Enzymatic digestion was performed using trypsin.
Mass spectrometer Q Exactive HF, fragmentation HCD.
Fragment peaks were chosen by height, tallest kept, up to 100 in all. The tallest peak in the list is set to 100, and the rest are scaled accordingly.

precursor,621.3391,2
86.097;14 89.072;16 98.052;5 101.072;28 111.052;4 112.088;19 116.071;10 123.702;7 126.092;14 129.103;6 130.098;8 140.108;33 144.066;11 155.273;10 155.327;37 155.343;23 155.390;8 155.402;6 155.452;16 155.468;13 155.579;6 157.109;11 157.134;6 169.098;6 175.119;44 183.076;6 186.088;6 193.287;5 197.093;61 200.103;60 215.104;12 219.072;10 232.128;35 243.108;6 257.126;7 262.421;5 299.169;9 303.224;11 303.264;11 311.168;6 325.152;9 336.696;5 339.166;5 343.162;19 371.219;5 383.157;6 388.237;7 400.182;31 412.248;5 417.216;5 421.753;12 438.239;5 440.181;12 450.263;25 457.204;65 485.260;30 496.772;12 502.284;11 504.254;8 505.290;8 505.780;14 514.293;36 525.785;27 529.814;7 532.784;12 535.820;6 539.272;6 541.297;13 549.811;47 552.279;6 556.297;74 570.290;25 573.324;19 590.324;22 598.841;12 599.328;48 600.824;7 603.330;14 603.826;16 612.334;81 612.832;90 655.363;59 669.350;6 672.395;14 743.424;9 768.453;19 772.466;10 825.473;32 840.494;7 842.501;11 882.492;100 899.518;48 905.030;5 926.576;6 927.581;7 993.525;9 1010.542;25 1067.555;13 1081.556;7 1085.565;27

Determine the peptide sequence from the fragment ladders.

At charge 2+, a precursor m/z of 621.3391 gives a neutral mass of 1240.664 Da.

y series | from C-terminus | start H2O + H+ (19.018):
y1 175.119: +156.101 = R
y3 388.237: +213.118 = maybe G + R, or N + V; order not shown
y4 502.284: +114.047 = N
y5 573.324: +71.040 = A
y6 672.395: +99.071 = V
y8 842.501: +170.106 = maybe A + V, or G + L/I; order not shown
y9 899.518: +57.017 = G
Remaining mass between the last y ion and MH+: 342.15 = an unread stretch

b fragments, read from the N-terminus, starting with one proton (1.007):
b1 144.066: +143.059 = T with the terminal +42.01
b2 215.104: +71.038 = A
b3 343.162: +128.058 = Q
b4 400.182: +57.020 = G
b5 457.204: +57.022 = G
b6 570.290: +113.086 = L/I
b7 669.350: +99.060 = V
b 1010.542: +341.192 = an unread stretch
b 1067.555: +57.013 = G
From: last b ion; to: whole peptide (MH+ - H2O); difference: 156.11 = R

Given the precursor mass, the b ion at 1010.542 and the y ion at 388.237 break bonds that are 156.10 apart: R

The peptide [Acetyl]-TAQGGLVANRGR is the match, with a theoretical mass of 1240.664 Da. Note that the steps do not separate L from I.

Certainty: 99%
Matched peaks: y9-NH3 at 882.492; precursor-NH3++ at 612.832; precursor-H2O++ at 612.334; y5-NH3 at 556.297; b5 at 457.204; b2-H2O at 197.093; int AQ at 200.103; y6-NH3 at 655.363; y9 at 899.518; y11++ at 549.811; y1 at 175.119; y10++ at 514.293; y8-NH3 at 825.473; b4 at 400.182; y4-NH3 at 485.260; Q immonium at 101.072; b10 at 1010.542; y9++ at 450.263; b6 at 570.290; R-NH3 immonium at 112.088; b3 at 343.162; y7-NH3 at 768.453; y5 at 573.324; L/I immonium at 86.097; b10++ at 505.780; y6 at 672.395; y11-NH3++ at 541.297; b11 at 1067.555; b5-NH3 at 440.181; y8++ at 421.753; b10-H2O++ at 496.772; b2 at 215.104; y4 at 502.284; y8 at 842.501; y1-H2O at 157.109; b1 at 144.066; a1 at 116.071; b3-H2O at 325.152; b10-NH3 at 993.525; int AQG at 257.126; y3 at 388.237; int QG at 186.088; b7 at 669.350; int QGG at 243.108; b6-H2O at 552.279; b4-NH3 at 383.157; y6++ at 336.696; y3-NH3 at 371.219